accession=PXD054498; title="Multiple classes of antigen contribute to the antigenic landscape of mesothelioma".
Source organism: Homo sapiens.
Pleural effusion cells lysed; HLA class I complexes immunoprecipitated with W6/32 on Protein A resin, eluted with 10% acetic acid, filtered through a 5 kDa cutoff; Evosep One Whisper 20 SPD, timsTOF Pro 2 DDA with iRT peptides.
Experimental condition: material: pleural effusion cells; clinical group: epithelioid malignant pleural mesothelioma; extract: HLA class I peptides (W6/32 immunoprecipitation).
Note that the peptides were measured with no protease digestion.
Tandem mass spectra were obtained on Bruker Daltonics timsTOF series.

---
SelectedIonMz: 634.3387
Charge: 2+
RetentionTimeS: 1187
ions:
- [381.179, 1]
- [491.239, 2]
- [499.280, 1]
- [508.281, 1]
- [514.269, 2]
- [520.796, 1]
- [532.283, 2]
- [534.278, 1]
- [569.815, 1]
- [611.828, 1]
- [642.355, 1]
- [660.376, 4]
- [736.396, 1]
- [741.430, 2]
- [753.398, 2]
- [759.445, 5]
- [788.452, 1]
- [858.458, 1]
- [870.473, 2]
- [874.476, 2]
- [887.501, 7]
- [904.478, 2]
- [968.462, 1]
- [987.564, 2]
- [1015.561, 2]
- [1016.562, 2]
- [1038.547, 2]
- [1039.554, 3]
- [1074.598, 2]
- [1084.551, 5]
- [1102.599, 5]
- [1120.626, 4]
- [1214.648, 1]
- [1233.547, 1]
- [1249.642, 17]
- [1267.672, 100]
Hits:
#1 EVFRKVQQSF (0.99)
Mods: none
Calculated monoisotopic mass: 1266.6721 Da
Explained intensity: 80%
Bonds covered: 8 of 9
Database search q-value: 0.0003
From protein: Caspase-4 (CASP4, P49662)
Protein positions: 341-350
Taxon: Homo sapiens
Measured neutral mass: 1266.663 Da
Peak identities: 381.179 is y3+; 499.280 is b8-H2O++; 508.281 is b8++; 514.269 is b4-H2O+; 532.283 is b4+; 569.815 is y9++; 642.355 is b5-H2O+; 660.376 is b5+; 736.396 is y6+; 741.430 is b6-H2O+; 759.445 is b6+; 870.473 is b7-NH3+; 874.476 is y7-H2O+; 887.501 is b7+; 987.564 is a8+; 1015.561 is b8+; 1016.562 is b8+ M+1; 1039.554 is y8+; 1074.598 is a9+; 1102.599 is b9+; 1120.626 is y9-H2O+; 1267.672 is precursor+